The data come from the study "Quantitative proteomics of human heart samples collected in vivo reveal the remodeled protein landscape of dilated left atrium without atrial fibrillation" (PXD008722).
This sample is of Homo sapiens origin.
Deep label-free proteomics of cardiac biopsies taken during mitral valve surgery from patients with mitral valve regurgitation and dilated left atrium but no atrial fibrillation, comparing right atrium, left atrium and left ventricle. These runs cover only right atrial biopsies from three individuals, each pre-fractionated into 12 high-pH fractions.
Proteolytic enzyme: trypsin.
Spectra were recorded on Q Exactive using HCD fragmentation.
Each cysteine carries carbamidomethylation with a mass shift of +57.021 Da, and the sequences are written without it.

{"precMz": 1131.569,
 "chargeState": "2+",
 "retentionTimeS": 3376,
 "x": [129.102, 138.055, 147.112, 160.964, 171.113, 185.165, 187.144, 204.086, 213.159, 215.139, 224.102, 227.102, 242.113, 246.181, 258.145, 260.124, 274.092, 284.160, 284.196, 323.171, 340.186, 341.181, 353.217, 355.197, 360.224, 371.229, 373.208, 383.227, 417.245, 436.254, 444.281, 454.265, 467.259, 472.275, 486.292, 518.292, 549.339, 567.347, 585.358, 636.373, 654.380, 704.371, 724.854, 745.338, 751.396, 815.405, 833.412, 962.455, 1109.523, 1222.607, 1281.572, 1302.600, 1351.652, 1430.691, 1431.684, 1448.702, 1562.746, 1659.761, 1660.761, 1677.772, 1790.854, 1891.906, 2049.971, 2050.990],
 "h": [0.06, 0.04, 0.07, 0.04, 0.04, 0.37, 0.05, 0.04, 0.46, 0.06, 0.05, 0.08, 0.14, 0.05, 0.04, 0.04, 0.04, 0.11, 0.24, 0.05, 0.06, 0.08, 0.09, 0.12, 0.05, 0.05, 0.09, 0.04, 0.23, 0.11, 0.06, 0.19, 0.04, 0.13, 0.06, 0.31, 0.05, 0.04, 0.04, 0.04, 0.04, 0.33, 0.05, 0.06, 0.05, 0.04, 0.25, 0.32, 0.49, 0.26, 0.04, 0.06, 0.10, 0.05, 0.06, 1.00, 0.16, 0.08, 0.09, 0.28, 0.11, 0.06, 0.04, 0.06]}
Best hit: IVASTLS(fo)NPELFEEWTGNVK (confidence 0.90)
Mods: formylation on S7
Explained intensity: 86%
Bond coverage: 18 of 19
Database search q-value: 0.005
Protein: Aspartate aminotransferase, cytoplasmic (GOT1, P17174)
Taxon: Homo sapiens
Fragment assignments: 129.10 is y(1)-H2O; 147.11 is y(1); 171.11 is internal VA; 185.17 is a(2); 187.14 is internal TL-CO; 213.16 is b(2); 215.14 is internal TL; 227.10 is internal PE; 242.11 is internal AST-H2O; 246.18 is y(2); 258.15 is internal VAS; 260.12 is internal AST; 284.20 is b(3); 340.19 is internal PEL; 353.22 is b(4)-H2O; 360.22 is y(3); 371.23 is b(4); 373.21 is internal ASTL; 417.25 is y(4); 444.28 is a(5); 454.27 is b(5)-H2O; 472.28 is b(5); 518.29 is y(5); 567.35 is b(6)-H2O; 585.36 is b(6); 704.37 is y(6); 724.85 is y(12)(2+); 745.34 is internal PELFEE; 815.41 is y(7)-H2O; 833.41 is y(7); 962.46 is y(8); 1109.52 is y(9); 1222.61 is y(10); 1351.65 is y(11); 1430.69 is y(12)-H2O; 1431.68 is y(12)-NH3; 1448.70 is y(12); 1562.75 is y(13); 1659.76 is y(14)-H2O; 1660.76 is y(14)-H2O+i; 1677.77 is y(14); 1790.85 is y(15); 1891.91 is y(16); 2049.97 is y(18); 2050.99 is y(18)+i